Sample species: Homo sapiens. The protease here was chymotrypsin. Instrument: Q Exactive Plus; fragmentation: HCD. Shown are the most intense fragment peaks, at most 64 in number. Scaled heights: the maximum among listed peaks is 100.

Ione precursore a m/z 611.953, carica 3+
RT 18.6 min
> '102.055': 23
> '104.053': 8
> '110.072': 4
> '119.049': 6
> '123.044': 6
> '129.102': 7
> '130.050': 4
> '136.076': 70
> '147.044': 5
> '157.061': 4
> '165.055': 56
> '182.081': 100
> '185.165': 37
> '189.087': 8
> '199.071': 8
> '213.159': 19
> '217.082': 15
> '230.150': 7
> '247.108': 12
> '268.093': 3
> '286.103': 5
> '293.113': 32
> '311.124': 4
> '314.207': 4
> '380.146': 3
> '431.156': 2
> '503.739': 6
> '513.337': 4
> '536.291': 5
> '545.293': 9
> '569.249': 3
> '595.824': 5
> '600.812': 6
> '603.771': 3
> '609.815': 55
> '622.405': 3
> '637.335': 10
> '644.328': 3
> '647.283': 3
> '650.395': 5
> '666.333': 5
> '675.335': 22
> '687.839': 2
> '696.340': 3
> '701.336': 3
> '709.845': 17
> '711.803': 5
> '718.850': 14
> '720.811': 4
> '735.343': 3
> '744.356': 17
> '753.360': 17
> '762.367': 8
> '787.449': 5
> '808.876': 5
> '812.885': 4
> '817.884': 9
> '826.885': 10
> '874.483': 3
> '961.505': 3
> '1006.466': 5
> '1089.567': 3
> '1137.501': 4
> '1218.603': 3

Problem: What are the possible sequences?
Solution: LVTKAHHSSQEMSSEY [99%]

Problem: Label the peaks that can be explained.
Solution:
102.055	imm(E)
104.053	imm(M)
110.072	imm(H)
136.076	imm(Y)
182.081	y1
185.165	a2
189.087	int SE-28
199.071	int SE-18
213.159	b2
217.082	int SE
230.150	int TK
293.113	y2-18
311.124	y2
314.207	b3
380.146	y3-18
513.337	b5
536.291	b10-18^2+
545.293	b10^2+
600.812	b11-18^2+
609.815	b11^2+
622.405	a6
650.395	b6
666.333	b12-18^2+
675.335	b12^2+
709.845	b13-18^2+
718.850	b13^2+
753.360	b14-18^2+
762.367	b14^2+
787.449	b7
817.884	b15-18^2+
826.885	b15^2+
874.483	b8
961.505	b9
1089.567	b10
1218.603	b11

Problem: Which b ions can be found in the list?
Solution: b2, b3, b5, b6, b7, b8, b9, b10, b11, b12, b13, b14 and b15.

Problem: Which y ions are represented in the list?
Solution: y1 and y2.